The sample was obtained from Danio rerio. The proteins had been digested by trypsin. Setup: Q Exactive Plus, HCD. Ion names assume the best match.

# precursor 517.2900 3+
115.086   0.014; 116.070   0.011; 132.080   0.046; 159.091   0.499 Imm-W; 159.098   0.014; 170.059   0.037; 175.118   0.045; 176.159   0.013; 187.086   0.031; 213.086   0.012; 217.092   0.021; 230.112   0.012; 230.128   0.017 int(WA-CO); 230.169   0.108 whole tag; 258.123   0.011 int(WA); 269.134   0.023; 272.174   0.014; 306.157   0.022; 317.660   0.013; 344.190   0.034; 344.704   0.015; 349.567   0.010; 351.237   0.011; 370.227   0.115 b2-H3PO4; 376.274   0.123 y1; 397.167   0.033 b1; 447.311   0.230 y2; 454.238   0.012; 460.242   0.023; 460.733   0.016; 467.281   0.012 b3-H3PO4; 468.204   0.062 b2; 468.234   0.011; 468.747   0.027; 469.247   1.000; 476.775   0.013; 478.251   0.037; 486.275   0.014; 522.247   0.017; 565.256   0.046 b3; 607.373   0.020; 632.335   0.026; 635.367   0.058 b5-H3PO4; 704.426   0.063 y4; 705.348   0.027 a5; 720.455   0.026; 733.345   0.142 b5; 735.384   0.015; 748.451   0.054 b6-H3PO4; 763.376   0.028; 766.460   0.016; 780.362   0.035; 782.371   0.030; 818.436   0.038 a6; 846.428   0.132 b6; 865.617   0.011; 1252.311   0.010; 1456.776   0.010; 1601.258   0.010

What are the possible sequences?
(tmt)-S(ph)APPALWAAK(tmt) (prob. 0.99)

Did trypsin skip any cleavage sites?
No site was missed.

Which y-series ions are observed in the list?
y1, y2 and y4.